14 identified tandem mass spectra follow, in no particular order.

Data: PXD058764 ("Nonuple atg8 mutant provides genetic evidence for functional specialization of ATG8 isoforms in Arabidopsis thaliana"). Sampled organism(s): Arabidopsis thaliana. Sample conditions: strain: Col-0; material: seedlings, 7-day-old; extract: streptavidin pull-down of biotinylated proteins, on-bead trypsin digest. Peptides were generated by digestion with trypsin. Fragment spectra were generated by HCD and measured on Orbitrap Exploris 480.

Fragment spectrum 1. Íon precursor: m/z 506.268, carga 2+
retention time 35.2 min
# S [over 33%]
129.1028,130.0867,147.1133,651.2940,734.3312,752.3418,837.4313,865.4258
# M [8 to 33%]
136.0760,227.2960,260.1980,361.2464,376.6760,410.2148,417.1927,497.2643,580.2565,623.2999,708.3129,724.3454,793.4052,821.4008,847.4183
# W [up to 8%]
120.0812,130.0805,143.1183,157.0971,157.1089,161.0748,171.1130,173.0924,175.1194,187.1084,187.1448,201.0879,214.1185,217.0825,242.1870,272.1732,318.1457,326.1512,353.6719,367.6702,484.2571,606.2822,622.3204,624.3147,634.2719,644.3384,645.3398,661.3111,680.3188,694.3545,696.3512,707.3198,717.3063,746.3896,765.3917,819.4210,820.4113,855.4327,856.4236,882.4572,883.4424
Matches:
1. RMEYATLK - 0.99
Fragment assignments: y1-H2O at 129.1028, y1-NH3 at 130.0867, imm. Y at 136.0760, y1 at 147.1133, AT internal at 173.0924, y2-H2O at 242.1870, y2 at 260.1980, b5++ at 326.1512, y3 at 361.2464, b6-H2O++ at 367.6702, b6++ at 376.6760, b3 at 417.1927, prec-H2O++ at 497.2643, b4 at 580.2565, a5 at 623.2999, b5-NH3 at 634.2719, b5 at 651.2940, a6 at 724.3454, b6-H2O at 734.3312, b6 at 752.3418, a7 at 837.4313, b7-H2O at 847.4183, y7 at 855.4327, b7 at 865.4258

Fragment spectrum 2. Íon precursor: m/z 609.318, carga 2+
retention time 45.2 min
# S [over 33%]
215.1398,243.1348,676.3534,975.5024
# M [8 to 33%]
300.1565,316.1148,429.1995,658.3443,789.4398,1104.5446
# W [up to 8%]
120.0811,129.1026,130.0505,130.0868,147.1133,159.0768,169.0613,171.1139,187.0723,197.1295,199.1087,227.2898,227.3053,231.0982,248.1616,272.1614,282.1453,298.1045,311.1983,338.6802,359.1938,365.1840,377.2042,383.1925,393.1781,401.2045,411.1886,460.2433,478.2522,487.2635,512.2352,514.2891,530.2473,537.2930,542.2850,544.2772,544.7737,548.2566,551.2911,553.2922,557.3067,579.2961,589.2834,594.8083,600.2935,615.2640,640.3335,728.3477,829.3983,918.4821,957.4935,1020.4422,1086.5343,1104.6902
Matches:
1. IEGEIPTTETK - 0.99
Fragment assignments: y1-H2O at 129.1026, y1-NH3 at 130.0868, y1 at 147.1133, EG-CO internal at 159.0768, EG-H2O internal at 169.0613, PT-CO internal at 171.1139, EG internal at 187.0723, PT internal at 199.1087, a2 at 215.1398, TE internal at 231.0982, b2 at 243.1348, y2 at 248.1616, a3 at 272.1614, b3-H2O at 282.1453, EGE-H2O internal at 298.1045, b3 at 300.1565, EGE internal at 316.1148, y6++ at 338.6802, y3-H2O at 359.1938, y3 at 377.2042, a4 at 401.2045, b4-H2O at 411.1886, b4 at 429.1995, y4-H2O at 460.2433, y4 at 478.2522, a5 at 514.2891, PTTET internal at 530.2473, b5 at 542.2850, y5 at 579.2961, y6-H2O at 658.3443, y6 at 676.3534, y7 at 789.4398, y8 at 918.4821, y9-H2O at 957.4935, y9 at 975.5024, y10-H2O at 1086.5343, y10 at 1104.5446

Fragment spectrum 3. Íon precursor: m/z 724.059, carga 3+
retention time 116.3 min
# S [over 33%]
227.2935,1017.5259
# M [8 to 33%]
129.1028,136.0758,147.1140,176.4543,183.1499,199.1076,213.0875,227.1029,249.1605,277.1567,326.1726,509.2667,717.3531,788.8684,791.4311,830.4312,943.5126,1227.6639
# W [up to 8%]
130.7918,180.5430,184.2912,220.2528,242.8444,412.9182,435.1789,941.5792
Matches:
1. LYIDPDLLPLPELNTSQTK - 0.90
Fragment assignments: y1-H2O at 129.1028, imm. Y at 136.0758, y1 at 147.1140, PE-CO internal at 199.1076, DP internal at 213.0875, PE internal at 227.1029, a2 at 249.1605, b2 at 277.1567, IDP internal at 326.1726, y9++ at 509.2667, b6 at 717.3531, y7 at 791.4311, b7 at 830.4312, b8 at 943.5126, y9 at 1017.5259, y11 at 1227.6639

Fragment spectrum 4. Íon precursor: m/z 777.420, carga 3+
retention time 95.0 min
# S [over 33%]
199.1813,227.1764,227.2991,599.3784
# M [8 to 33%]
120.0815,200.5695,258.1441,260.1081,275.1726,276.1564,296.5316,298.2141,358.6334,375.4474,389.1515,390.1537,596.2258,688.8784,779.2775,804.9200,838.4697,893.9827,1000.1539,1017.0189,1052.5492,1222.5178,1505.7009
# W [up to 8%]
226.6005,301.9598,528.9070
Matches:
1. ILAMDVNRENYELGLPIIEK - 0.90
Fragment assignments: a2 at 199.1813, b2 at 227.1764, y2-H2O at 258.1441, y2 at 276.1564, b3 at 298.2141, y5 at 599.3784, y15++ at 893.9827, y17++ at 1017.0189, y18++ at 1052.5492

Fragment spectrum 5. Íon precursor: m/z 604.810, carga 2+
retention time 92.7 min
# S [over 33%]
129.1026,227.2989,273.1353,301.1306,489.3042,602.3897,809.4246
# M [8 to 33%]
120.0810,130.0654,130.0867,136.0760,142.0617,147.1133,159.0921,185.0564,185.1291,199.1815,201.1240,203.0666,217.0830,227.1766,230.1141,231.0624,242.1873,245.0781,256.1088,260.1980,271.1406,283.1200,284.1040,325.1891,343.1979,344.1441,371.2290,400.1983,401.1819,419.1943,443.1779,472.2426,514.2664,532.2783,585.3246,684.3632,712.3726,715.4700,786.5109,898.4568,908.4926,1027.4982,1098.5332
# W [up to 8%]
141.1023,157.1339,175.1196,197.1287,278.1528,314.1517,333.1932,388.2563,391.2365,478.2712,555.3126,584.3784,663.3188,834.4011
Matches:
1. NWVPSFSIMK - 0.99
Fragment assignments: imm. F at 120.0810, y1-H2O at 129.1026, y1-NH3 at 130.0867, y1 at 147.1133, imm. W at 159.0921, a2 at 273.1353, y2 at 278.1528, b2-H2O at 283.1200, b2-NH3 at 284.1040, b2 at 301.1306, y3 at 391.2365, b3 at 400.1983, PSFS internal at 419.1943, y4 at 478.2712, PSFSI internal at 532.2783, PSFSIM internal at 663.3188, y6 at 712.3726, y7 at 809.4246, y8 at 908.4926

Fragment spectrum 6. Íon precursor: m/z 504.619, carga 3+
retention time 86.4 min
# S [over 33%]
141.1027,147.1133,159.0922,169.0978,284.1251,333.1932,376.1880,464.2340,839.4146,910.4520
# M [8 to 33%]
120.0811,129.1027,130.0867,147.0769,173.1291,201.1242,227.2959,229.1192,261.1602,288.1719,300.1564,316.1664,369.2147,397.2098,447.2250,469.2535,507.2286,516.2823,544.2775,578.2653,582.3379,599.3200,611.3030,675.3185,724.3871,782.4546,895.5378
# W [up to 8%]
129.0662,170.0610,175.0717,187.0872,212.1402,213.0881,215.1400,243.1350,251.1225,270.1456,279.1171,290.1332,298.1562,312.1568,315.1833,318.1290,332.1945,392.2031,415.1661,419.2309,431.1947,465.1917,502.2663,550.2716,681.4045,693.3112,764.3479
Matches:
1. SSLETVLTVLHAGGK - 0.90
Fragment assignments: y1-H2O at 129.1027, y1-NH3 at 130.0867, a2 at 147.0769, y1 at 147.1133, b2 at 175.0717, y3 at 261.1602, b3-H2O at 270.1456, y4 at 332.1945, y5 at 469.2535, y6 at 582.3379, y7 at 681.4045, y8 at 782.4546, y9 at 895.5378

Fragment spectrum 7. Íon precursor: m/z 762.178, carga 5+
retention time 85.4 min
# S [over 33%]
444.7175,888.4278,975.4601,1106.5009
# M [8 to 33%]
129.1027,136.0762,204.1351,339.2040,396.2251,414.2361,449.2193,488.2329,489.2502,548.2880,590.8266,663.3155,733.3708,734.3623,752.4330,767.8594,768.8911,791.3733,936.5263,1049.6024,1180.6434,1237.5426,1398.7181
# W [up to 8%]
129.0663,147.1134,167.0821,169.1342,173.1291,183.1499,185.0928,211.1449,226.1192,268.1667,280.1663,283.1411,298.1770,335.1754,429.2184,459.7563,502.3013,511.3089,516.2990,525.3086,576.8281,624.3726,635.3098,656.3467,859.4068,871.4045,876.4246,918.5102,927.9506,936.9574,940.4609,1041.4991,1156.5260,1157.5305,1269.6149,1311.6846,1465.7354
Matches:
1. GAANFTSQVIIMNHPGQIGNGYAPVLDC(+45.99)HTSHIAVK - 0.90
Fragment assignments: b2 at 129.0663, y1-H2O at 129.1027, imm. Y at 136.0762, y1 at 147.1134, y13+++ at 489.2502, y11++ at 635.3098, y13++ at 733.3708, b14-NH3++ at 734.3623, y14++ at 768.8911, b9 at 876.4246, y9 at 1041.4991, y10 at 1156.5260, y10 isotope at 1157.5305, y11 at 1269.6149, y13 at 1465.7354

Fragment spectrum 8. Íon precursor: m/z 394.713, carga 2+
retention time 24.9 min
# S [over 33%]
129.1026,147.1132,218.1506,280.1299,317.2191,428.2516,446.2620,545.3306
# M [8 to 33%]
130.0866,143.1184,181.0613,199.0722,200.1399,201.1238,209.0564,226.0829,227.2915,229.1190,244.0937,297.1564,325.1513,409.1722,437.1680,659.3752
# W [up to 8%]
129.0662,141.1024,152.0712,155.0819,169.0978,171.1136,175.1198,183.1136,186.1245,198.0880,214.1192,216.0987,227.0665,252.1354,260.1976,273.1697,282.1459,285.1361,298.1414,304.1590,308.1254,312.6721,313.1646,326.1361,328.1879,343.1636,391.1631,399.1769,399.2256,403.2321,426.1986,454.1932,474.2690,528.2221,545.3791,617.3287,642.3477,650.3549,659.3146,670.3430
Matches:
1. ENVEVAK - 0.99
Fragment assignments: y1-H2O at 129.1026, y1-NH3 at 130.0866, VA-CO internal at 143.1184, y1 at 147.1132, VA internal at 171.1136, NV-CO internal at 186.1245, y2-H2O at 200.1399, y2-NH3 at 201.1238, NV internal at 214.1192, a2 at 216.0987, y2 at 218.1506, b2-H2O at 226.0829, b2-NH3 at 227.0665, VE internal at 229.1190, b2 at 244.0937, y5++ at 273.1697, y3 at 317.2191, b3-H2O at 325.1513, b3-NH3 at 326.1361, VEV internal at 328.1879, b3 at 343.1636, VEVA internal at 399.2256, y4-H2O at 428.2516, y4 at 446.2620, b4-H2O at 454.1932, y5 at 545.3306, y6-NH3 at 642.3477, y6 at 659.3752

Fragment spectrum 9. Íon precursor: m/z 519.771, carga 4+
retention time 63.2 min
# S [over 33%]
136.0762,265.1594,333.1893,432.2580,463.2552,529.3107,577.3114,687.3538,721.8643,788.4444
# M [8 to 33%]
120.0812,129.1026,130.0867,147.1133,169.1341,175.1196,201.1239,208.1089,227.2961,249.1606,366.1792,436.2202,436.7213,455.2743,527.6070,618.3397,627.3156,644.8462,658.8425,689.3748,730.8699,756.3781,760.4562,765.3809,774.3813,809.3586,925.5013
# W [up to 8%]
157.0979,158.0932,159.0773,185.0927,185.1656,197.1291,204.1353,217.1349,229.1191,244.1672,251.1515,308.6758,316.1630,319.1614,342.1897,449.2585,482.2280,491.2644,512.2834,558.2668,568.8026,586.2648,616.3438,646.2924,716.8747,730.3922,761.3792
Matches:
1. RNALYAVHLDYGSSPVGTR - 0.99
Fragment assignments: VG-CO internal at 129.1026, imm. Y at 136.0762, VG internal at 157.0979, y1-NH3 at 158.0932, GT internal at 159.0773, PV-CO internal at 169.1341, y1 at 175.1196, SP internal at 185.0927, PV internal at 197.1291, LD-CO internal at 201.1239, LD internal at 229.1191, HL internal at 251.1515, y5++ at 265.1594, y6++ at 308.6758, y3-NH3 at 316.1630, y3 at 333.1893, b3 at 342.1897, HLD internal at 366.1792, y4 at 432.2580, b4 at 455.2743, b8++ at 463.2552, y5-NH3 at 512.2834, y5 at 529.3107, b10-NH3++ at 568.8026, b10++ at 577.3114, y6 at 616.3438, b5 at 618.3397, b11++ at 658.8425, b12++ at 687.3538, b6 at 689.3748, b13-H2O++ at 721.8643, b13++ at 730.8699, b14-H2O++ at 765.3809, b14++ at 774.3813, b7 at 788.4444, b8 at 925.5013

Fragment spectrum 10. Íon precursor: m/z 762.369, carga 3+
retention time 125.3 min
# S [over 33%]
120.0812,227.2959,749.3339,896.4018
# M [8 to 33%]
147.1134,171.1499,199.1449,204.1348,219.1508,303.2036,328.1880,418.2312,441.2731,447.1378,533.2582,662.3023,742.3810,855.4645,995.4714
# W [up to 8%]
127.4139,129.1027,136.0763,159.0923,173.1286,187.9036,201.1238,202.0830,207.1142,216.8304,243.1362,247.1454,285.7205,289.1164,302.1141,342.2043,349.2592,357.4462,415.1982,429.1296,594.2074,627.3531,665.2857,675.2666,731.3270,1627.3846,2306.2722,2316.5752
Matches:
1. VVELWDLSSNFVFSEDDVGK - 0.99
Fragment assignments: imm. F at 120.0812, y1-H2O at 129.1027, y1 at 147.1134, imm. W at 159.0923, a2 at 171.1499, LS-CO internal at 173.1286, b2 at 199.1449, LS internal at 201.1238, SN internal at 202.0830, y2 at 204.1348, FV-CO internal at 219.1508, EL internal at 243.1362, FV internal at 247.1454, SSN internal at 289.1164, WD internal at 302.1141, y3 at 303.2036, b3 at 328.1880, VEL internal at 342.2043, LWD internal at 415.1982, y4 at 418.2312, b4 at 441.2731, SEDD internal at 447.1378, y5 at 533.2582, b5 at 627.3531, y6 at 662.3023, y7-H2O at 731.3270, b6 at 742.3810, y7 at 749.3339, b7 at 855.4645, y8 at 896.4018, y9 at 995.4714

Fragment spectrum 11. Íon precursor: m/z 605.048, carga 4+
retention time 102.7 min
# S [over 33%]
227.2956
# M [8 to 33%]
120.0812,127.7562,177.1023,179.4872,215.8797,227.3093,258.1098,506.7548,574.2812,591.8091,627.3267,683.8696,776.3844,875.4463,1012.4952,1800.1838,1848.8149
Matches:
1. AADMATGFTNALAGLHVNDMIQR - 0.90
Fragment assignments: imm. F at 120.0812, b3 at 258.1098, y8++ at 506.7548, y10++ at 591.8091, y11++ at 627.3267, y12++ at 683.8696, y6 at 776.3844, y7 at 875.4463, y8 at 1012.4952

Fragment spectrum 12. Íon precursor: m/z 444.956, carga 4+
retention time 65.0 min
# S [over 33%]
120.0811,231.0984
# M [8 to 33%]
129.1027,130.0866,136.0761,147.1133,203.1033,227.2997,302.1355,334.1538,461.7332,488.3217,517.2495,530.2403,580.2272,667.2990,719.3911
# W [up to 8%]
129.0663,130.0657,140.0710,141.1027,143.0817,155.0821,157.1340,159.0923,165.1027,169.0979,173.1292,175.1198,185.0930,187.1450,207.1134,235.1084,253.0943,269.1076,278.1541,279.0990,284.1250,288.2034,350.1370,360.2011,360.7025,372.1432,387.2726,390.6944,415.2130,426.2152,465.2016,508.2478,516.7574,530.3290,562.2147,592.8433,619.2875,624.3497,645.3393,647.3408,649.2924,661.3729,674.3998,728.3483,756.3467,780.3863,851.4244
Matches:
1. TEAYDFQAALHDHMK - 0.99
Fragment assignments: imm. F at 120.0811, y1-H2O at 129.1027, y1-NH3 at 130.0866, imm. Y at 136.0761, AA internal at 143.0817, y1 at 147.1133, a2 at 203.1033, AY-CO internal at 207.1134, b2 at 231.0984, AY internal at 235.1084, HD internal at 253.0943, HM internal at 269.1076, y2 at 278.1541, YD internal at 279.0990, b3-H2O at 284.1250, b3 at 302.1355, y5++ at 334.1538, AYD internal at 350.1370, y6++ at 390.6944, y3 at 415.2130, y7++ at 426.2152, y8++ at 461.7332, b4 at 465.2016, y9-H2O++ at 516.7574, y9-NH3++ at 517.2495, y4 at 530.2403, b5-H2O at 562.2147, b5 at 580.2272, y5-H2O at 649.2924, y5 at 667.2990, y6 at 780.3863, y7 at 851.4244

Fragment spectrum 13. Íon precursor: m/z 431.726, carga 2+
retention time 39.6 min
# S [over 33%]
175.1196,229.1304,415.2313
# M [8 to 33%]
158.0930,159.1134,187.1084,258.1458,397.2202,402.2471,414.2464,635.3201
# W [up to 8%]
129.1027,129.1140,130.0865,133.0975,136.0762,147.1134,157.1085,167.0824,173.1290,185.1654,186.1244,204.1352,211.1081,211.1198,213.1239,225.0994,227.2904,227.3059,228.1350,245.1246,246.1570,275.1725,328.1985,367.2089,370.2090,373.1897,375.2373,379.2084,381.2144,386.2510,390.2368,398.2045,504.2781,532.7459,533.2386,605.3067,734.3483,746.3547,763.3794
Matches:
1. VQMESIR - 0.95
Fragment assignments: imm. R at 129.1140, y1-H2O at 157.1085, y1-NH3 at 158.0930, y1 at 175.1196, b2-NH3 at 211.1081, b2 at 228.1350, y6-H2O++ at 373.1897, y3 at 375.2373, y4 at 504.2781, y5 at 635.3201, y6-NH3 at 746.3547, y6 at 763.3794

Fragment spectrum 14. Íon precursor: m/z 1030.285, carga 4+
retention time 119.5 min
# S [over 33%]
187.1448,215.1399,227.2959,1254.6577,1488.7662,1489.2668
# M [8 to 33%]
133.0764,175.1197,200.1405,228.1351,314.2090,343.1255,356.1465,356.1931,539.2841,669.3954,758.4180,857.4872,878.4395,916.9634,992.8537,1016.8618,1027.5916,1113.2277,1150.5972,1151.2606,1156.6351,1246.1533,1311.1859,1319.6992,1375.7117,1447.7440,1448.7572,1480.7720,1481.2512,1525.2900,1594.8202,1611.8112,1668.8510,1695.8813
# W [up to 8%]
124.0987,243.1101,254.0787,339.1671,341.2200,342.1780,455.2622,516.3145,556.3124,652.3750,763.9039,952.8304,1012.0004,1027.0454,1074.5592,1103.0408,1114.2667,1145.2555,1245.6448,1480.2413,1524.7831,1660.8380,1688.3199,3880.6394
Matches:
1. TLVQNLLDSSAPEELPNHLTLHTFQYEGLVNQIIDR - 0.99
Fragment assignments: y1 at 175.1197, a2 at 187.1448, VQ-CO internal at 200.1405, b2 at 215.1399, VQ internal at 228.1351, QN internal at 243.1101, b3 at 314.2090, LVQ internal at 341.2200, VQN internal at 342.1780, PEE internal at 356.1465, QNL internal at 356.1931, LVQN internal at 455.2622, y4 at 516.3145, b5-NH3 at 539.2841, b5 at 556.3124, b6-NH3 at 652.3750, b6 at 669.3954, y6 at 758.4180, y7 at 857.4872, y15++ at 916.9634, y25+++ at 992.8537, y9 at 1027.5916, y28+++ at 1074.5592, y30+++ at 1150.5972, y10 at 1156.6351, y21-H2O++ at 1245.6448, y21-NH3++ at 1246.1533, y21++ at 1254.6577, y22++ at 1311.1859, y11 at 1319.6992, y23++ at 1375.7117, y12 at 1447.7440, y12 isotope at 1448.7572, y25-NH3++ at 1480.2413, y25++ at 1488.7662, y25++ isotope at 1489.2668, y13 at 1594.8202, y29++ at 1668.8510, y14 at 1695.8813